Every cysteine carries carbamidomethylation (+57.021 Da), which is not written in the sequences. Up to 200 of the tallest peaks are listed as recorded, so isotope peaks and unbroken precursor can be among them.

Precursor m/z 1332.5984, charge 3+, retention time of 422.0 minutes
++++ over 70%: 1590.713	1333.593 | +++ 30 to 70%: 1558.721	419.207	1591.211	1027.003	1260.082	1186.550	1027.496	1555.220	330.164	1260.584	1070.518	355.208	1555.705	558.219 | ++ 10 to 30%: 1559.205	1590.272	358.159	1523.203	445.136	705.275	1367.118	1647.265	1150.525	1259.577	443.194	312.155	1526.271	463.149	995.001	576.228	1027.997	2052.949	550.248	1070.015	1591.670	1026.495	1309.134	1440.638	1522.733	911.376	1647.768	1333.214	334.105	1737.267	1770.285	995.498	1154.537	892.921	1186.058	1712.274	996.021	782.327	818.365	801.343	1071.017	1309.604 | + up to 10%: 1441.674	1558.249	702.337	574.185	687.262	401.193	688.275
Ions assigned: y3 = 419.21, y4 = 550.25, y6 = 782.33, y7 = 911.38, y15^2 = 892.92, y18^2 = 1026.50, y19^2 = 1070.02, b3 = 330.16, b5 = 576.23, b6 = 705.28, b7 = 818.37, y3-CH4SO = 355.21, y3-H2O = 401.19, b3-H2O = 312.16, b4-H2O = 443.19, b5-H2O = 558.22, b6-H2O = 687.26, internal SMD = 334.11, internal DEI = 358.16, internal ESMD = 463.15, y19^2 13C = 1070.52, y19^2 13C2 = 1071.02
Candidate: LESMDEIANDFDVFACSPGLGAFELLKDETMMPM[+15.9949]R (fairly confident)
PTMs: oxidation on M34
Calculated monoisotopic mass: 3994.7807 Da
Intensity explained: 29%
Bonds covered: 11 of 34
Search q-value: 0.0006
Protein: FAD dependent oxidoreductase domain-containing protein (TRIADDRAFT_64116, B3S2T6)
Precursor neutral mass: 3994.773 Da
Stretches of unproven order: L1-S3, M4-D5, A8-C16, P18-L20, G21-D28, T30-M31, P33-R35

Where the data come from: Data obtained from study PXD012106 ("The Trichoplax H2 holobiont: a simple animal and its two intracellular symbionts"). Biological source: Trichoplax sp. H2. The sample: material: whole animals. The peptides result from digestion with trypsin. Instrument and fragmentation method: Q Exactive, HCD.